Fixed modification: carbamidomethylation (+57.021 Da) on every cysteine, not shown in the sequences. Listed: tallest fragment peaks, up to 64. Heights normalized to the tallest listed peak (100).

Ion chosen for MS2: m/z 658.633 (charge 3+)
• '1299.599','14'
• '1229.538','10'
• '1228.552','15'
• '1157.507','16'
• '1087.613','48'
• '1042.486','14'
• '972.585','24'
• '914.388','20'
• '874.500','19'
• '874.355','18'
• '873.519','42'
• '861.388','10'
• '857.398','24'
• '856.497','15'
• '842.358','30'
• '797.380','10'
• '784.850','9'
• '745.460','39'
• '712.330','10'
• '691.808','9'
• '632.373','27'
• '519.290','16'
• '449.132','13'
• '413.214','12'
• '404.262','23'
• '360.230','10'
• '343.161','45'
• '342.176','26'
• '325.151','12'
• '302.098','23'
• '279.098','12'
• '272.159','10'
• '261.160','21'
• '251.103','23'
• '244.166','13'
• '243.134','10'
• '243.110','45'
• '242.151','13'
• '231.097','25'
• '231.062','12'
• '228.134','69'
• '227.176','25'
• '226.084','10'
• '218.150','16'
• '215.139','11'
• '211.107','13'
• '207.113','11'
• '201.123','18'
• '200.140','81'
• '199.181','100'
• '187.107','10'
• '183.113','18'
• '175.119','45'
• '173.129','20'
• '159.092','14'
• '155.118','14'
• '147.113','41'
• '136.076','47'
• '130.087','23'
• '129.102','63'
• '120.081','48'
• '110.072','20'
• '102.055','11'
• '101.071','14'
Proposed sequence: LLDDAM[Oxidation]AADKSDEW[Dioxidation]FAK [85%]
PTMs: oxidation on M6 and dioxidation on W14 | Theoretical neutral mass: 1972.8724 Da | Intensity explained: 40% | Backbone bonds with an ion: 9 of 16 | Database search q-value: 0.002 | Protein's organism: Homo sapiens
What each peak is: 199.181 -> a_2, 200.140 -> y_2-H2O, 129.102 -> y_1-H2O, 120.081 -> imm F, 147.113 -> y_1, 842.358 -> y_15-CH4SO++, 227.176 -> b_2, 130.087 -> y_1-NH3, 302.098 -> internal-DDA, 914.388 -> y_7, 183.113 -> y_3++, 201.123 -> y_2-NH3, 874.355 -> y_15++, 218.150 -> y_2, 1157.507 -> y_9, 1228.552 -> y_10, 1042.486 -> y_8, 159.092 -> imm W, 449.132 -> internal-DDAM[Oxidation], 102.055 -> imm E, 712.330 -> y_5

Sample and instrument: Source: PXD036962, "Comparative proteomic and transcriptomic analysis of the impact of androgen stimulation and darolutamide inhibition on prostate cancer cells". Source organism: Homo sapiens. Sample conditions: strain: VCaP; material: prostate cancer cell line. The proteins underwent trypsin digestion. Acquisition details: instrument Q Exactive Plus, fragmentation HCD.